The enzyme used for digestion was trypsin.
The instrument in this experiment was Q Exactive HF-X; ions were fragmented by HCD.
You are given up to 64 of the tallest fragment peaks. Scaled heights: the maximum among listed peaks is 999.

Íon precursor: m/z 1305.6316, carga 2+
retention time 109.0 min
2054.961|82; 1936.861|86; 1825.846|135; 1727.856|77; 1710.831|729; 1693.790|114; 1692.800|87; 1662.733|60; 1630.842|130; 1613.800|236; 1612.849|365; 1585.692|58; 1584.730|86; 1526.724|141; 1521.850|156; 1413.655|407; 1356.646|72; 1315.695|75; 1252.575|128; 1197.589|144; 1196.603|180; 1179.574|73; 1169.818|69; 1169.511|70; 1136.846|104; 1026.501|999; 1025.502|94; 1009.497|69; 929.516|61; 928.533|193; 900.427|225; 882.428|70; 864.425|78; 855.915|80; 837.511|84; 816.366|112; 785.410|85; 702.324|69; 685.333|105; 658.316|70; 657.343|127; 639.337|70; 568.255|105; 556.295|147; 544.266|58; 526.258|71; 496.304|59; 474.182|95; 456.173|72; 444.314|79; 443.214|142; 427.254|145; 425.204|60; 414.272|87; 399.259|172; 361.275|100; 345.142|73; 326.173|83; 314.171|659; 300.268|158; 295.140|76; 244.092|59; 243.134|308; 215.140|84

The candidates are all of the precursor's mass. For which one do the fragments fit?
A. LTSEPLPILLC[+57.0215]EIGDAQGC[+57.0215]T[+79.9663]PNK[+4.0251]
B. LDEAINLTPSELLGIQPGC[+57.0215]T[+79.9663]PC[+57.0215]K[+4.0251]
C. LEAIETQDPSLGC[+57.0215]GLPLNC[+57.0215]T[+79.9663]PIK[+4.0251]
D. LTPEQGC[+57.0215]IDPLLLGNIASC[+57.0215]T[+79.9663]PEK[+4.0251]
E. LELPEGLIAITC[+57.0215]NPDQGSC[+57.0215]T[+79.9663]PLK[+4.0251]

Final answer: C, LEAIETQDPSLGC[+57.0215]GLPLNC[+57.0215]T[+79.9663]PIK[+4.0251].

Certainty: firm, 99%
Annotated peaks: a2 215.14 | b2 243.13 | QD internal 244.09 | b3 314.17 | TQD internal 345.14 | y3 361.28 | a4 399.26 | b4 427.25 | EAIE internal 443.21 | y4-H3PO4 444.31 | ETQD internal 474.18 | b5 556.30 | b6-H2O 639.34 | b6 657.34 | y5 702.32 | b7 785.41 | y6 816.37 | y15 2+ 855.92 | y16-H3PO4 2+ 864.43 | b8-H2O 882.43 | b8 900.43 | y8-H3PO4 928.53 | y8 1026.50 | b11-H2O 1179.57 | y10 1196.60 | b11 1197.59 | y12-H3PO4 1315.70 | y11 1356.65 | y12 1413.66 | y13 1526.72 | b15 1584.73 | y15-H3PO4 1612.85 | y14 1613.80 | y15-H2O 1692.80 | y15-NH3 1693.79 | y15 1710.83 | y16-H3PO4 1727.86 | y16 1825.85 | y17-NH3 1936.86 | y18 2054.96